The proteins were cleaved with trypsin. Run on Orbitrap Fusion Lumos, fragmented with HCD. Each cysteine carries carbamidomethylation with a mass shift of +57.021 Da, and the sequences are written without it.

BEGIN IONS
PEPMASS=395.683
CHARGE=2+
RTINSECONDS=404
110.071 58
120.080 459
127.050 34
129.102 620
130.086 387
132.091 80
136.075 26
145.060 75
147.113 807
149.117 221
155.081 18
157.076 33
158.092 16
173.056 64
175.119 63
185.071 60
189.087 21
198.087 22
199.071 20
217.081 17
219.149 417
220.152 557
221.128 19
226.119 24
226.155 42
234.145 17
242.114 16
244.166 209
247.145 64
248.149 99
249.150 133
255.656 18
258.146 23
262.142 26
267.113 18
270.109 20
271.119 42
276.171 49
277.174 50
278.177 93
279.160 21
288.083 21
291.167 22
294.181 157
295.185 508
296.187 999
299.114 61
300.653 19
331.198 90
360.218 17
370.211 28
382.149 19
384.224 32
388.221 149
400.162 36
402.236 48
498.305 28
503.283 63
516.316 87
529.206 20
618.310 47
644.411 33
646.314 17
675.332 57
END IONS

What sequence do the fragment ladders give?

Precursor m/z 395.683, charge 2+, neutral mass 789.351 Da.

Reading the y ions from the C-terminus, with water plus a proton (19.018) as the start:
y1 147.113: +128.095 = K
y2 244.166: +97.053 = P
y3 331.198: +87.032 = S
y4 388.221: +57.023 = G
y6 646.314: +258.093 = maybe E + E
Step from the final y ion to the whole peptide (MH+): 144.04 = a gap that could be G + S

Sequence with mass gaps: <gap 144.04><gap 258.093>GSPK.

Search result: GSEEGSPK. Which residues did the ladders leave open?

144.04 Da is GS, whose residues add up to 144.053.
258.093 Da is EE, whose residues add up to 258.085.
Total: 789.350 Da calculated, 789.351 Da from the precursor.

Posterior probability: 95%
Labelled peaks:
b2-H2O: 127.050
y1-H2O: 129.102
y1-NH3: 130.086
b2: 145.060
y1: 147.113
y2-H2O: 226.155
GSP internal: 242.114
y2: 244.166
y3: 331.198
y4-H2O: 370.211
y4: 388.221
y6: 646.314